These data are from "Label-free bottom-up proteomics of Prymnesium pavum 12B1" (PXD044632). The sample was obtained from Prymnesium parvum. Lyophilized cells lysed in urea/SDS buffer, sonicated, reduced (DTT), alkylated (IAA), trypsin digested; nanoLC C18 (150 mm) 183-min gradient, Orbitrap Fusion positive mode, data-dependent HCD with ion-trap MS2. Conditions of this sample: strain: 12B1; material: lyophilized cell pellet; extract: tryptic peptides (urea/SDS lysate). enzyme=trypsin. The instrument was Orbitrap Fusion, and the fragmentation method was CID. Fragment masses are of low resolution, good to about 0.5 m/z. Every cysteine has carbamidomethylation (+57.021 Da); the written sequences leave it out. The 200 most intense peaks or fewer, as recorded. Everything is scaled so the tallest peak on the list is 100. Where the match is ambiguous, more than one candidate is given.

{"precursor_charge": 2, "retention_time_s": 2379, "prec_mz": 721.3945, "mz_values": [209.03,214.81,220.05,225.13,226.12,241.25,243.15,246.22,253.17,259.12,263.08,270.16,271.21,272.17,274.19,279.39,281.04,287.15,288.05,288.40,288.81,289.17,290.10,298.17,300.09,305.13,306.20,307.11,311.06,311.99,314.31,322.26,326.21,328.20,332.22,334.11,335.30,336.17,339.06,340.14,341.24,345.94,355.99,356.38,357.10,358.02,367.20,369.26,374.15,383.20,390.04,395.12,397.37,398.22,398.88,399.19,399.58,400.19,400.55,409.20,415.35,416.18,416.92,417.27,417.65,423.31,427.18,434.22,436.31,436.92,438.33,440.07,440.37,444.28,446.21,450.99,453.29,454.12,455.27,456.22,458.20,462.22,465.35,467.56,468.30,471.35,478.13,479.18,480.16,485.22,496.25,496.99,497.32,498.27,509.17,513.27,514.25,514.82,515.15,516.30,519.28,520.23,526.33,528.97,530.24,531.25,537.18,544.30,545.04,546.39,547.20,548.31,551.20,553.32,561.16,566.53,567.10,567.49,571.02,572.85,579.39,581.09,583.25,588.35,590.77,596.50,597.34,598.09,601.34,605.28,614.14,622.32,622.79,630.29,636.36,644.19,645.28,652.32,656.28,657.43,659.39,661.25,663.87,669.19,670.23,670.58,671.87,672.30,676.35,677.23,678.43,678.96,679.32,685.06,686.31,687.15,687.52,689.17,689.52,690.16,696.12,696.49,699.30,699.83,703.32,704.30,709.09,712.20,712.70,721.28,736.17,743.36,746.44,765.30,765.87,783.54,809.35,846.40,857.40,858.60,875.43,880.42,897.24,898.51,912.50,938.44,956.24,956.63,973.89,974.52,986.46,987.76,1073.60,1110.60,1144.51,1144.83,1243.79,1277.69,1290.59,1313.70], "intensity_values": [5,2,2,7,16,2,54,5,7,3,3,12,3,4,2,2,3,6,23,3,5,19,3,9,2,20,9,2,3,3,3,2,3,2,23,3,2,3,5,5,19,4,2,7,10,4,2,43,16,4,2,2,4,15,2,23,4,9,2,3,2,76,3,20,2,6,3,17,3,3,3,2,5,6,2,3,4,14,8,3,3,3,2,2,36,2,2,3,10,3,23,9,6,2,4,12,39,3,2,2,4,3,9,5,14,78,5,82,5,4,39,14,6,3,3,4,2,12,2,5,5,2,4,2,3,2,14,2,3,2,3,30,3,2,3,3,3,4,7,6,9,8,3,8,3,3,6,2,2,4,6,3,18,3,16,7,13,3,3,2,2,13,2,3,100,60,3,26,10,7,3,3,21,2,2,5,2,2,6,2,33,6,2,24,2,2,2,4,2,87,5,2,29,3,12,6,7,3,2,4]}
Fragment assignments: 270.16 = a3; 298.17 = b3; 332.22 = y3; 341.24 = a4; 369.26 = b4; 440.37 = a5; 468.30 = b5; 526.33 = y5-18; 544.30 = y5; 567.49 = b6; 622.32 = y12(2+); 659.39 = y6; 678.43 = b7-18; 696.49 = b7; 712.70 = prec-18(2+); 746.44 = y7; 783.54 = b8; 857.40 = y8-18; 858.60 = y8-18+i; 875.43 = y8; 898.51 = b9; 974.52 = y9; 1073.60 = y10; 1110.60 = b11; 1144.51 = y11; 1277.69 = b13-18
Sequence: VVVAVVESDPDKGK, probability 99%
Chemical formula: C63H108N16O22
Error: -5.5 ppm
Explained intensity: 29%
Bond coverage: 9 of 13
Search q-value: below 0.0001
Source protein: Elongation factor 1-gamma (AB1Y20_011907, A0AB34IKR5)
Organism: Prymnesium parvum
Observed mass: 1440.774 Da
Residues the ladder does not order: P10-D11, K12-K14